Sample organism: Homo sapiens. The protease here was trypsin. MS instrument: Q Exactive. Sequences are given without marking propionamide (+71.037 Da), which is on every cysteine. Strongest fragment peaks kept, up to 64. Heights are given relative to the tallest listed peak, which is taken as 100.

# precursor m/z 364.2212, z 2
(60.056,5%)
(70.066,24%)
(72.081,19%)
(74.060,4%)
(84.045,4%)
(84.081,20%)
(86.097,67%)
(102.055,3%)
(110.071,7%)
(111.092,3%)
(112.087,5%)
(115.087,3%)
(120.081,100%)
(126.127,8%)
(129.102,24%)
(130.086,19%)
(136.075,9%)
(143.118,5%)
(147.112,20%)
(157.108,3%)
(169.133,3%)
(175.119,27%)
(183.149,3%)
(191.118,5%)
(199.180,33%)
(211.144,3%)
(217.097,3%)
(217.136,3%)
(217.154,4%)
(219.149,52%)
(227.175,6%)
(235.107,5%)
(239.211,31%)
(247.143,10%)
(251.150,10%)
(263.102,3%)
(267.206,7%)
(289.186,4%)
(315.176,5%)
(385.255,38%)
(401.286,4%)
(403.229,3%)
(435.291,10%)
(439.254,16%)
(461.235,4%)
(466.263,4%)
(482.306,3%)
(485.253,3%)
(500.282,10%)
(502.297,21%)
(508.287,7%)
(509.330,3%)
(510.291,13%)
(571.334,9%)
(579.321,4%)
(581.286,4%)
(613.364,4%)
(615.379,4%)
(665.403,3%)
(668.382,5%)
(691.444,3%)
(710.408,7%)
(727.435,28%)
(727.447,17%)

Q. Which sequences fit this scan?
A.
* LPLDAAK, probability 85%

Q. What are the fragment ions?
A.
147.112 → y1
289.186 → y3
211.144 → b2
439.254 → b4
510.291 → b5
129.102 → y1-H2O
130.086 → y1-NH3
183.149 → a2
727.435 → prec
70.066 → immonium P
84.081 → immonium K-NH3
86.097 → immonium L/I

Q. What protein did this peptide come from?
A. Transmembrane glycoprotein NMB (GPNMB, Q14956), residues 17 to 23.

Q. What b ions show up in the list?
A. b2, b4 and b5.

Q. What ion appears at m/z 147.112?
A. m/z: 147.112 | Ion: y1 | Description: the last residue (K), charge 1+